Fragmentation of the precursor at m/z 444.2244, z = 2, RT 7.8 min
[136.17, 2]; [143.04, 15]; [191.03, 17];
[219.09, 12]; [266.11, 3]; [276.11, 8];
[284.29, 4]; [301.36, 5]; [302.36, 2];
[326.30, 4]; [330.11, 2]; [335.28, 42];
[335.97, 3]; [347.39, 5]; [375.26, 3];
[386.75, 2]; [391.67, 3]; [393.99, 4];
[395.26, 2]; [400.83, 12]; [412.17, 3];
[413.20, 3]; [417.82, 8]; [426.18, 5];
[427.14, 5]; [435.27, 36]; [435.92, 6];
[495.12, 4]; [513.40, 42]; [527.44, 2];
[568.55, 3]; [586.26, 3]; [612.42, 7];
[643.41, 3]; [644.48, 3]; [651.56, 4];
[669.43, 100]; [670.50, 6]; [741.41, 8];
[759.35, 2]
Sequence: SMGVTQHK - 0.99
Calculated mass: 886.4331 Da
Explained intensity: 76%
Backbone bonds with an ion: 7 of 7
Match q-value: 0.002
Precursor neutral mass: 886.434 Da
Peptide ends: one end was not made by the enzyme
Stretches of unproven order: none
Peaks accounted for: 284.29 [y2] | 412.17 [y3] | 513.40 [y4] | 612.42 [y5] | 669.43 [y6] | 335.28 [y6++] | 400.83 [y7++] | 219.09 [b2] | 276.11 [b3] | 375.26 [b4] | 741.41 [b7] | 395.26 [y3-NH3] | 586.26 [b6-H2O] | 191.03 [a2] | 435.27 [p-H2O++] | 670.50 [y6 isotope]

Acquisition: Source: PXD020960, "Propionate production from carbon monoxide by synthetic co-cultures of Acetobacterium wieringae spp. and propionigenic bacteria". The study's record names Acetobacterium wieringae and Anaerotignum neopropionicum DSM 3847. The sample: strain: Acetobacterium wieringae strain JM + Anaerotignum neopropionicum DSM 3847; material: cell pellet; treatment: carbon monoxide with 20 mM acetate; medium: basal medium with 1 mM formate, 0.1 g/L yeast extract, 20 mM acetate, CO/N2/CO2 (50:30:20) headspace; time: day 4; extract: SDS lysate, in-gel trypsin digest; fraction: gel slice 1. Cleavage enzyme: trypsin. The mass spectrometer used was LTQ Orbitrap, with CID as the fragmentation method. Fragment tolerance: 0.5 m/z.